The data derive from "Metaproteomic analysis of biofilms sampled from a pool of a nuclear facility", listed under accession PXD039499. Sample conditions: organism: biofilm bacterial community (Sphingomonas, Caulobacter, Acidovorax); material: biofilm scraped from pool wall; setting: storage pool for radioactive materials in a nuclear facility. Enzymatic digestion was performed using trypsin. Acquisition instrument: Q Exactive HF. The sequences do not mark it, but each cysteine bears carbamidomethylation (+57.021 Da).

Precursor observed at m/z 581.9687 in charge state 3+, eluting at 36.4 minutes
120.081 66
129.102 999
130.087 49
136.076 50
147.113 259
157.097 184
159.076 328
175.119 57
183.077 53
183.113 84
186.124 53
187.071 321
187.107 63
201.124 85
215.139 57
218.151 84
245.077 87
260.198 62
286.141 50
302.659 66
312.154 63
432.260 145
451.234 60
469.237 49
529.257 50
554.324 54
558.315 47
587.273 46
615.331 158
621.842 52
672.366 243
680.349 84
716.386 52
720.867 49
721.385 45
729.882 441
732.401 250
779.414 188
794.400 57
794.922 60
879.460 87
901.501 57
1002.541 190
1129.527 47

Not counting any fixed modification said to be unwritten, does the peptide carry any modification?
No modifications to list.

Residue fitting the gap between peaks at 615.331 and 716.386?
A residue mass of 101.048, that of threonine (T), matches the observed gap of 101.055.

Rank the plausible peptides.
{"GVEVDEITGKTPEELK": "good"}

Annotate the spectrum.
  129.10 a2
  130.09 y1-NH3
  147.11 y1
  157.10 b2
  159.08 int TG
  186.12 int GK
  215.14 int IT
  245.08 int DE
  260.20 y2
  286.14 b3
  558.32 y10^2
  615.33 y5
  680.35 y12^2
  716.39 y6
  721.39 y13-NH3^2
  729.88 y13^2
  794.40 y14^2
  901.50 y8
  1002.54 y9

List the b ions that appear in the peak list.
b2 and b3.

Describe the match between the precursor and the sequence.
Calculated m/z: 581.9719; error: -5.5 ppm.